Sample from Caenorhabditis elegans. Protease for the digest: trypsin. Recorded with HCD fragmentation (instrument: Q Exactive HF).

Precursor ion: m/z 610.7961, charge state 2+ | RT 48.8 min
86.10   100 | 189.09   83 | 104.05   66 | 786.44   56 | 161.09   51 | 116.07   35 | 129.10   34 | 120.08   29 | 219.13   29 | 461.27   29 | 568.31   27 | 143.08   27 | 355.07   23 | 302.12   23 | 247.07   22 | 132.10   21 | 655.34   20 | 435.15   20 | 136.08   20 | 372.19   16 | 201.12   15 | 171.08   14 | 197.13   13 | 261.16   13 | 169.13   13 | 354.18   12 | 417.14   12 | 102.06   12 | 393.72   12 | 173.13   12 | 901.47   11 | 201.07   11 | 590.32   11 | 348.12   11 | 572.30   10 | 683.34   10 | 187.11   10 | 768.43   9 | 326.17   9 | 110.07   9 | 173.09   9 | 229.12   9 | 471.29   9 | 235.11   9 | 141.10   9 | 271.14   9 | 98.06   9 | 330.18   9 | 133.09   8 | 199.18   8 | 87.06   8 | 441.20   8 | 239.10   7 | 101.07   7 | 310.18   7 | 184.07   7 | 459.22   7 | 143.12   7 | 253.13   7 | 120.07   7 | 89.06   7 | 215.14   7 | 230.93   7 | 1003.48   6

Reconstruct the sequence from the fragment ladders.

In neutral form, the 2+ precursor at m/z 610.7961 has a mass of 1219.578 Da.

Start at 19.018 (water plus a proton) and follow the y series from the C-terminus:
y1 132.10: +113.08 = L/I
y2 219.13: +87.03 = S
y? 461.27: +242.14 = a gap, perhaps E + L/I, or K + N
y? 590.32: +129.05 = E
y? 786.44: +196.12 = a gap, perhaps P + V
y? 901.47: +115.03 = D
Whole peptide (MH+) minus the last y ion: 319.11 = an unresolved gap

The b series is read from the N-terminus and starts from a proton (1.007):
b2 189.09: +188.08 = a gap, perhaps S + T
b4 435.15: +246.06 = a gap, perhaps D + M

b 189.09 plus y 901.47 differs from the neutral mass plus two protons by 131.03 = M

Result: <gap 188.08>MD<gap 196.12>E<gap 242.14>SL, incomplete where a mass is shown. Mass does not tell L from I, so L stands for either.

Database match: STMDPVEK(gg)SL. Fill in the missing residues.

188.08: ST, 188.080 by calculation
196.12: PV, 196.121 by calculation
242.14: K(gg), 242.138 by calculation
Peptide mass: 1219.575 Da (calculated).

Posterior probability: 99%
Fragment ions:
* 86.10 = Imm-L/I
* 102.06 = Imm-E
* 104.05 = Imm-M
* 132.10 = y1+
* 161.09 = a2+
* 169.13 = int PV-CO
* 171.08 = b2-H2O+
* 189.09 = b2+
* 197.13 = int PV
* 201.12 = y2-H2O+
* 219.13 = y2+
* 229.12 = int VE
* 247.07 = int MD
* 302.12 = b3-H2O+
* 326.17 = int PVE
* 330.18 = int K(gg)S
* 348.12 = int TMD
* 354.18 = int EK(gg)-H2O
* 372.19 = int EK(gg)
* 393.72 = y6++
* 417.14 = b4-H2O+
* 435.15 = b4+
* 459.22 = int EK(gg)S
* 461.27 = y3+
* 568.31 = int PVEK(gg)
* 572.30 = y4-H2O+
* 590.32 = y4+
* 655.34 = int PVEK(gg)S
* 768.43 = y6-H2O+
* 786.44 = y6+
* 901.47 = y7+